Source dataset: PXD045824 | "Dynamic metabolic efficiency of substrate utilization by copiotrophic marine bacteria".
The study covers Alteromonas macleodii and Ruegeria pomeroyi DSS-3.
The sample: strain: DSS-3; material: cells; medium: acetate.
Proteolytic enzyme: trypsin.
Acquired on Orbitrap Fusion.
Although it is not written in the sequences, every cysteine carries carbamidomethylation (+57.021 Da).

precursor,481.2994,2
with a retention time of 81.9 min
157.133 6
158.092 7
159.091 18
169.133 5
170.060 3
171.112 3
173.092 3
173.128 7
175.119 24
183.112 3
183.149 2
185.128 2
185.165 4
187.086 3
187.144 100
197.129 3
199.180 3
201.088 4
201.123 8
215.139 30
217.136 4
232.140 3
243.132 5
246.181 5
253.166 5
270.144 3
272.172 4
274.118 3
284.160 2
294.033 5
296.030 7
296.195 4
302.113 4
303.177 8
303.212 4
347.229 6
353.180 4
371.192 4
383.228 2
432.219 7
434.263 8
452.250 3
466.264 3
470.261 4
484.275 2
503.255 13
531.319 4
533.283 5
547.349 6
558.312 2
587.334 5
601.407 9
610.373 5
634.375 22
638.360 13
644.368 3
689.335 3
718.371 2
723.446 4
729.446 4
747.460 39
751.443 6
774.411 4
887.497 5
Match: TLLSLSTVK
ID confidence: 0.99
Not ruled out: none close
Modifications: none | Molecular formula: C43H80N10O14 | Calculated mass: 960.5855 Da | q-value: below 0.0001 | Protein match: Transcriptional regulator, AsnC family (SPO2372, Q5LQW1) | Protein positions: 135-143 | Organism: Ruegeria pomeroyi | Precursor neutral mass: 960.584 Da | Order taken from the database: T1-L2, V8-K9
Annotated peaks:
  246.18 y2
  347.23 y3
  434.26 y4
  547.35 y5
  634.38 y6
  747.46 y7
  215.14 b2
  729.45 y7-H2O
  197.13 b2-H2O
  187.14 a2
  173.13 internal LS-CO
  183.11 internal LS-H2O
  201.12 internal LS